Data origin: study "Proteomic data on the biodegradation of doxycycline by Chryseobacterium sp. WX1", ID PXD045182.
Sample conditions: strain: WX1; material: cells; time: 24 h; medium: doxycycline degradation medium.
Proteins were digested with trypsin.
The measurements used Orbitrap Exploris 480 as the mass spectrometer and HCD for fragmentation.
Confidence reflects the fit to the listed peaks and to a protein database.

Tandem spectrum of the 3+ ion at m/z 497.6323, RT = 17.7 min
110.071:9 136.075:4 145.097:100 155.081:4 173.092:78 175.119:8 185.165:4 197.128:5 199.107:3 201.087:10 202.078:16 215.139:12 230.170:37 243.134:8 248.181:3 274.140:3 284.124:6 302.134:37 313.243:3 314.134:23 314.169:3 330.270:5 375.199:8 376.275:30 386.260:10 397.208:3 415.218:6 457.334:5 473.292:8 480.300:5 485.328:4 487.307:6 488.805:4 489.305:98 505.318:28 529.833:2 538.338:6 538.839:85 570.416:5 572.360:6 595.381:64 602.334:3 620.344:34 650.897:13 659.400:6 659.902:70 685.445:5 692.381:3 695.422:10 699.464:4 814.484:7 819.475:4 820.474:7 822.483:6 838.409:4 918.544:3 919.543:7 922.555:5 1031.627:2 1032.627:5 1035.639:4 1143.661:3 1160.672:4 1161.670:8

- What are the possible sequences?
  1. TAELVK[+229.1629]DEK[+229.1629] (very strong, 99%)

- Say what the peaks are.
  145.097 a2; 489.305 y4^2; 538.839 y5^2; 173.092 b2; 659.902 y7^2; 595.381 y6^2; 230.170 cleaved tag; 302.134 b3; 620.344 y3; 376.275 y1; 505.318 y2; 650.897 y7-18^2; 215.139 internal-EL-28; 201.087 internal-AE; 695.422 y8^2; 473.292 internal-K[+229.1629]D; 243.134 internal-EL; 572.360 internal-VK[+229.1629]D; 284.124 b3-18; 415.218 b4; 487.307 y2-18; 685.445 internal-LVK[+229.1629]D; 457.334 internal-VK[+229.1629]; 480.300 y4-18^2; 570.416 internal-LVK[+229.1629]; 155.081 b2-18; 699.464 internal-ELVK[+229.1629]; 274.140 a3; 314.169 internal-AEL; 602.334 y3-18; 397.208 b4-18; 529.833 y5-18^2

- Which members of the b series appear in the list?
  b2, b3 and b4.

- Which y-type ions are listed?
  y1, y2, y3, y4, y5, y6, y7 and y8.

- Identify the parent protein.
  DNA gyrase subunit A (gyrA, A0A411DIH4, Chryseobacterium indologenes), residues 275 to 283.